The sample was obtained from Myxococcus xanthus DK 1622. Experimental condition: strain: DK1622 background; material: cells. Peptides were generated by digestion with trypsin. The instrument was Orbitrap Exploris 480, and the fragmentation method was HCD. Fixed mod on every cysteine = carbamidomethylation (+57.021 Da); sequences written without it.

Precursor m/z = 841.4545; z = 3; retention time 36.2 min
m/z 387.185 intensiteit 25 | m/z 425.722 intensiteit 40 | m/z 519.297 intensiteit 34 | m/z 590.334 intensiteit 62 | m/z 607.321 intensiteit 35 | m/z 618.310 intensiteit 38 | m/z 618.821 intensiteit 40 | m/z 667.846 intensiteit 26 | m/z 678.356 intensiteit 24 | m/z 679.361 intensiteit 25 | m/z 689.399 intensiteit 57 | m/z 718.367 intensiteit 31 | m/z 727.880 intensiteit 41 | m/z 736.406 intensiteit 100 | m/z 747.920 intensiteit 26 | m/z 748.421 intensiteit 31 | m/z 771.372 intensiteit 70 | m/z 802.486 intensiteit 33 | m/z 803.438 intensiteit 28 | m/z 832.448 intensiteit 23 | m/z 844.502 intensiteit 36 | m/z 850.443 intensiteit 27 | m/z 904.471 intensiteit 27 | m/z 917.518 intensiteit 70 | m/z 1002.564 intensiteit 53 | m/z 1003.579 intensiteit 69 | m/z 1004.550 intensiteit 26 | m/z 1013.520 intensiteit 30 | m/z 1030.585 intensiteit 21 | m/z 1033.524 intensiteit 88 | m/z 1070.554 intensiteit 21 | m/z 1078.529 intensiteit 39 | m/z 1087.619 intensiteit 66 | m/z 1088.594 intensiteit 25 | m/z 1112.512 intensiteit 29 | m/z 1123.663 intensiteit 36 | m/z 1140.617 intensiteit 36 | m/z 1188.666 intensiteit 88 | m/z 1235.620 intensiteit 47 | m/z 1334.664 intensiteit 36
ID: LQVEHPVTEW(+15.99)VTGLDLVAMQIK
Est. probability: 90%
Modified residues: oxidation on W10; Monoisotopic mass: 2521.3250 Da; Precursor error: +6.6 ppm; Explained intensity: 53%; Protein: Propionyl-CoA carboxylase, alpha subunit (pccA, Q1DDA2); Protein positions: 295-316; Organism: Myxococcus xanthus; Order not fixed by the main ion series: L1-H5, P6-V7, T8-E9, M19-K22
Fragment assignments: 519.30 [y4], 590.33 [y5], 689.40 [y6], 802.49 [y7], 917.52 [y8], 1030.59 [y9], 1087.62 [y10], 1188.67 [y11], 607.32 [b5], 803.44 [b7], 1033.52 [b9], 1235.62 [b10], 618.31 [b10++], 1334.66 [b11], 667.85 [b11++], 718.37 [b12++], 736.41 [y13-H2O++], 387.19 [int(TGLD)]